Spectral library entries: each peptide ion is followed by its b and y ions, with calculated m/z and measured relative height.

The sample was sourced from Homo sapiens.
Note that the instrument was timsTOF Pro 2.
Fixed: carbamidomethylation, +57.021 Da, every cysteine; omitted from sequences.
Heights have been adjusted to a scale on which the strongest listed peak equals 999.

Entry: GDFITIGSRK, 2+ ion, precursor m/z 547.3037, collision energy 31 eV
320.124 320 b3
390.246 205 y3
433.208 155 b4
447.267 393 y4
534.256 95 b5
560.352 234 y5
647.340 85 b6
661.399 999 y6
774.483 326 y7
921.552 141 y8
947.495 111 b9

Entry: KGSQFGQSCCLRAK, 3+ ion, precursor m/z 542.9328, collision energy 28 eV
218.150 348 y2
274.645 327 b5++
303.156 360 b6++
324.187 363 y5++
374.251 501 y3
401.214 255 b4
404.202 567 y6++
447.718 999 y7++
487.335 306 y4
511.747 279 y8++
540.258 69 y9++
548.283 261 b5
570.732 294 b10++
605.304 354 b6
613.792 267 y10++
647.366 861 y5
677.821 462 y11++
705.324 408 b12++
721.337 354 y12++
733.363 816 b7
740.843 303 b13++
749.848 924 y13++
807.396 549 y6
820.395 216 b8
894.428 360 y7
980.425 303 b9
1079.508 177 y9

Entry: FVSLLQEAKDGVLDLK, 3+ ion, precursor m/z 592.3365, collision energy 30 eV
247.144 397 b2
444.263 174 y8++
447.260 150 b4
488.308 98 y4
544.303 128 y10++
594.817 152 b11++
608.333 171 y11++
644.398 89 y6
664.875 409 y12++
721.417 161 y13++
758.406 104 b14++
759.425 159 y7
764.933 999 y14++
814.467 174 y15++
814.948 89 b15++
887.520 99 y8
958.557 125 y9
1016.578 150 b9
1087.599 152 y10

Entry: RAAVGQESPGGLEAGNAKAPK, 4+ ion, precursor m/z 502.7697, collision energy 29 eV
315.203 329 y3
398.251 304 b4
443.243 150 y9++
443.298 359 y4
455.272 443 b5
514.335 395 y5
556.807 216 y12++
562.296 670 b12++
583.331 629 b6
605.333 999 y13++
648.849 359 y14++
685.399 490 y7
712.374 472 b7
713.370 300 y15++
756.436 263 y8
777.400 359 y16++
799.406 512 b8
885.479 252 y9
998.563 289 y10
1010.501 183 b11
1055.584 80 y11
1112.606 355 y12

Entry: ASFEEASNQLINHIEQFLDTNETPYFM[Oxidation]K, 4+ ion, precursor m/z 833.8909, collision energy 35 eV
435.187 551 b4
441.217 323 y3
604.280 330 y4
701.333 757 y5
722.299 184 b7
802.380 441 y6
906.432 749 b16++
931.423 661 y7
979.966 566 b17++
1045.466 397 y8
1128.536 999 y18++
1146.514 551 y9
1261.541 602 y10

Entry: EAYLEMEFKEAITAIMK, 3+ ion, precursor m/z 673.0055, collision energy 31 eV
364.150 645 b3
391.237 440 y3
502.794 795 y9++
576.328 999 y10++
640.850 582 y11++
676.406 338 y6
706.370 763 y12++
770.891 928 y13++
827.433 967 y14++
908.965 771 y15++

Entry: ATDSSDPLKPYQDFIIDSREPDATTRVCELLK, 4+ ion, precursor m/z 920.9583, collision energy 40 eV
373.281 999 y3
502.324 642 y4
577.210 883 b6
595.832 847 y10++
674.263 589 b7
787.347 839 b8
887.959 812 y15++
915.442 874 b9
945.473 589 y16++
1140.045 366 b20++
1246.085 205 b22++

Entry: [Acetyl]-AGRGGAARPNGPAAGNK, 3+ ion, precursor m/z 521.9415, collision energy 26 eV
318.177 875 y3
327.178 363 b3
389.214 726 y4
512.258 768 b6
583.295 479 b7
623.824 503 b14++
652.334 999 b15++
709.356 818 b16++
728.369 644 y8

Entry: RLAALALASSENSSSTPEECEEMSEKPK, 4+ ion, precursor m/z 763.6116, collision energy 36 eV
244.166 479 y2
355.240 999 b7++
390.758 595 b8++
412.267 239 b4
434.274 582 b9++
525.351 210 b5
569.249 54 y9++
588.335 297 y5
596.388 706 b6
642.849 495 b13++
709.472 821 b7
719.376 235 y6
746.818 475 y12++
780.509 392 b8
797.342 322 y13++
848.418 458 y7
867.541 264 b9
884.374 425 y15++
927.890 471 y16++
977.461 289 y8
984.912 314 y17++
1049.433 301 y18++
1083.616 215 b11
1092.949 310 y19++
1136.465 297 y20++
1197.659 483 b12
1266.534 339 y10
1492.629 182 y12